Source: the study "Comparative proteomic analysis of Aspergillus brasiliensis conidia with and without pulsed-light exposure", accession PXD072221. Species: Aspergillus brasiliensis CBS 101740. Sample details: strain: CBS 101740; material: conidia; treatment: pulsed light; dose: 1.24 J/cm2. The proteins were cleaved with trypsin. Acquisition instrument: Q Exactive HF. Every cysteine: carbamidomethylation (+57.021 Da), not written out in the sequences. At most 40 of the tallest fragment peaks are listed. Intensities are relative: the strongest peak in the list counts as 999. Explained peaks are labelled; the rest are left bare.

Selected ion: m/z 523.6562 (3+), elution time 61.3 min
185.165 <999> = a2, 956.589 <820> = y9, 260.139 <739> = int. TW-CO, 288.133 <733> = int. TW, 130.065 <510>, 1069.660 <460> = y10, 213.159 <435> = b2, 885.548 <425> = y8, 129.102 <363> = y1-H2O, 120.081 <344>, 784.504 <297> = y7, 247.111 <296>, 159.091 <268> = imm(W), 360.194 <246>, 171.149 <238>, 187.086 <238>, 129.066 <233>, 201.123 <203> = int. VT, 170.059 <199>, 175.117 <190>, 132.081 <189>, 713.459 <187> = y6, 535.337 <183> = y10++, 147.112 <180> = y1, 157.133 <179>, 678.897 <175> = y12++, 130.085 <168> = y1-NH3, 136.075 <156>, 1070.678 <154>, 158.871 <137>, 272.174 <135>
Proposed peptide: IVTWLATAVRPLTK
Posterior probability: 0.99
Modifications: none
Molecular formula: C74H125N19O18
Intensity explained: 66%
Cleavages seen: 7 of 13
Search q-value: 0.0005
Source protein: Nephrocystin 3-like N-terminal domain-containing protein (ASPBRDRAFT_211648, A0A1L9U3L0)
Species: Aspergillus brasiliensis
Stretches of unproven order: I1-V2, T3-W4, V9-T13